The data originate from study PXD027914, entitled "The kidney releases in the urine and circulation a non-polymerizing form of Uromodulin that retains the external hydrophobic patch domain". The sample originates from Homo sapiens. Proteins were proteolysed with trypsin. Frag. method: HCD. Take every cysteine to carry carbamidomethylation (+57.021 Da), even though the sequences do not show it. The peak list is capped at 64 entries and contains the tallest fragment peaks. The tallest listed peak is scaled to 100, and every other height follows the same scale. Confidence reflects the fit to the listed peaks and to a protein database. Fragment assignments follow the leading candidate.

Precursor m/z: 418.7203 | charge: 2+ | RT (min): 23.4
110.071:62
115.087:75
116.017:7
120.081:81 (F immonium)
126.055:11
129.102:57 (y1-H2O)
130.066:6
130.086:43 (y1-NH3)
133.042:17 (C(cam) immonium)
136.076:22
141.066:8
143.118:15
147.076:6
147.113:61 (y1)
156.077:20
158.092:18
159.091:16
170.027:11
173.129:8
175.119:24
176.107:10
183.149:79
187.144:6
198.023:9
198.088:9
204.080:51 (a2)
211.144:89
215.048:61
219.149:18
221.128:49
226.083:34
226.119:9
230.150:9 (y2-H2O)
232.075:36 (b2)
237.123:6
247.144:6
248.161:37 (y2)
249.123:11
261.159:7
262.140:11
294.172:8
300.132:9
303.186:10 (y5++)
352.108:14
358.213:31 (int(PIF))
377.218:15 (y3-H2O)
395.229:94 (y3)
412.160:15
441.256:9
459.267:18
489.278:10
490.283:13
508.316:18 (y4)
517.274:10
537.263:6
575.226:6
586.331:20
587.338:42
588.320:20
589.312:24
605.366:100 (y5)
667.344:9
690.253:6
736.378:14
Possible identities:
* ACPIFTK [confident]
Chemical formula: C38H61N9O10S
Bond coverage: 5 of 6
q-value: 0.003
Protein: Beta-defensin 1 (DEFB1, P60022)
Residues: 48-54
Organism: Homo sapiens
Termini: one end was not made by the enzyme
Residues whose order the peaks leave open: A1-C2